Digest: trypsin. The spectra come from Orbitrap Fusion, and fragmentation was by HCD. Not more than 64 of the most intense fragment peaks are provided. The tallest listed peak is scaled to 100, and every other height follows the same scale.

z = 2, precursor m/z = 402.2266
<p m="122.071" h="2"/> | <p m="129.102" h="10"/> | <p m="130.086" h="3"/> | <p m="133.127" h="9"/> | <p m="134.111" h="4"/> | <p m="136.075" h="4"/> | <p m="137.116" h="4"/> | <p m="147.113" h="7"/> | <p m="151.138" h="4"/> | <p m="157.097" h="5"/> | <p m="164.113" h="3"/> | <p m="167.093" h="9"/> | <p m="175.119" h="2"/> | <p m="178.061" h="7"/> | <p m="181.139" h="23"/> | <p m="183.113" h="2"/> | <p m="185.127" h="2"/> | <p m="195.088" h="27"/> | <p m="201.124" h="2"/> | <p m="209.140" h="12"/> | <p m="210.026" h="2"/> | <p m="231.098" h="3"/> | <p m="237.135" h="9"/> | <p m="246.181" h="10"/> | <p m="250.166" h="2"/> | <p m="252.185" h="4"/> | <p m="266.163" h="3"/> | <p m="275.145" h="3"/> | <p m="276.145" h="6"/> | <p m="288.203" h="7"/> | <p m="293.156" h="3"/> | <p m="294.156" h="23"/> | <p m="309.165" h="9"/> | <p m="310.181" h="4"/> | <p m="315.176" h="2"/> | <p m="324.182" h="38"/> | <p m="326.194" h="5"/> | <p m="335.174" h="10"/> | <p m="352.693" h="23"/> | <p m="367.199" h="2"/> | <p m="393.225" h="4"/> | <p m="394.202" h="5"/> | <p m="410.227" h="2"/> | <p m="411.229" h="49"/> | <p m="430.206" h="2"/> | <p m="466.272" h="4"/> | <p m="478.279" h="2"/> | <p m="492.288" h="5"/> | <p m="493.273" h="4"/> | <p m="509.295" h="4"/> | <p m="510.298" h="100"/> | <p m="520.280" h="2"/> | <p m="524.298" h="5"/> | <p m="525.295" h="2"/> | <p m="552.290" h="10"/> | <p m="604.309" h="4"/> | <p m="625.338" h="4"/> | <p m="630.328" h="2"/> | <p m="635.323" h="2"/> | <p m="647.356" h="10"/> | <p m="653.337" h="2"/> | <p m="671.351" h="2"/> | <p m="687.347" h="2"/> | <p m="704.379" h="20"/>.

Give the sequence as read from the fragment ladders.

The precursor's neutral mass is 802.439 Da, given m/z 402.2266 and charge 2+.

y ladder as read from the C-terminus, with water plus a proton (19.018) as the base:
y1 181.139: +162.121 = R(+6.02)
y2 310.181: +129.042 = E
y3 411.229: +101.048 = T
y4 510.298: +99.069 = V
y5 647.356: +137.058 = H
y6 704.379: +57.023 = G
The last y ion falls 99.07 short of MH+, which corresponds to V

b series, N-terminal end first, starting from the mass of a proton (1.007):
b? 157.097: +156.090 = tentatively R, or G + V, order unknown
b? 294.156: +137.059 = H
b? 393.225: +99.069 = V
Whole peptide (MH+, less water) minus the last b ion: 392.21 = an open gap

matched_peptide = VGHVTER[Label:13C(6)]; calculated_mass = 802.439 Da.

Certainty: 99%
Labelled peaks: [(129.102, "a2"), (157.097, "b2"), (164.113, "y1-NH3"), (167.093, "internal GH-CO"), (181.139, "y1"), (183.113, "internal VT-H2O"), (195.088, "internal GH"), (201.124, "internal VT"), (209.140, "internal HV-CO"), (231.098, "internal TE"), (237.135, "internal HV"), (266.163, "a3"), (276.145, "b3-H2O"), (293.156, "y2-NH3"), (294.156, "b3"), (310.181, "y2"), (315.176, "y5-H2O^2"), (324.182, "y5^2"), (352.693, "y6^2"), (393.225, "b4"), (394.202, "y3-NH3"), (411.229, "y3"), (492.288, "y4-H2O"), (493.273, "y4-NH3"), (510.298, "y4"), (630.328, "y5-NH3"), (647.356, "y5"), (687.347, "y6-NH3"), (704.379, "y6")]